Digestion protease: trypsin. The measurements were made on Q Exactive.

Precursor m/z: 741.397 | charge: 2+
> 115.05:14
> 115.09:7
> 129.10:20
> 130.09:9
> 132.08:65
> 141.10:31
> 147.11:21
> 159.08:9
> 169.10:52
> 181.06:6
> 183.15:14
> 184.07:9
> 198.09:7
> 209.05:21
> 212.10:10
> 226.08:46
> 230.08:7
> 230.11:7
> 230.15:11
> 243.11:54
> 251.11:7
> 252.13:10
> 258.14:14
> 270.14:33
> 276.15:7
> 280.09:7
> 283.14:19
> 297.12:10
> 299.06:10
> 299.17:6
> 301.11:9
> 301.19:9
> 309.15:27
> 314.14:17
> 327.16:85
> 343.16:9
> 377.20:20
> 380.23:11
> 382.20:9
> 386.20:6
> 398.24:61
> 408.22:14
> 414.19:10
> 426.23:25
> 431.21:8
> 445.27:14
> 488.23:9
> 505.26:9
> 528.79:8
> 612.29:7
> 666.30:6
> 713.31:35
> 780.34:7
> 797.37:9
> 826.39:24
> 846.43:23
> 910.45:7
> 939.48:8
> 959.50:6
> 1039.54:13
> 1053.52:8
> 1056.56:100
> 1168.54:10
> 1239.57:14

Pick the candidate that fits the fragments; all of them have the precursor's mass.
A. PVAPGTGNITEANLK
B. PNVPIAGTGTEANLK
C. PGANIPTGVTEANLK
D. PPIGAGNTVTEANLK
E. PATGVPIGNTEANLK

Answer: E
Count the b and y ions that match: 3 for A, 4 for B, 2 for C, 2 for D and 9 for E.

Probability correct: 0.99
Peak assignments:
129.10: y1-H2O
130.09: y1-NH3
141.10: a2
147.11: y1
159.08: internal TG
169.10: b2
212.10: internal ATG-H2O
230.11: internal ATG
252.13: b3-H2O
258.14: internal TGV
270.14: b3
299.17: a4
309.15: b4-H2O
327.16: b4
382.20: internal PIGN
386.20: y7-H2O++
398.24: a5
408.22: b5-H2O
426.23: b5
445.27: y4
528.79: y10++
846.43: y8
1039.54: y10-NH3
1056.56: y10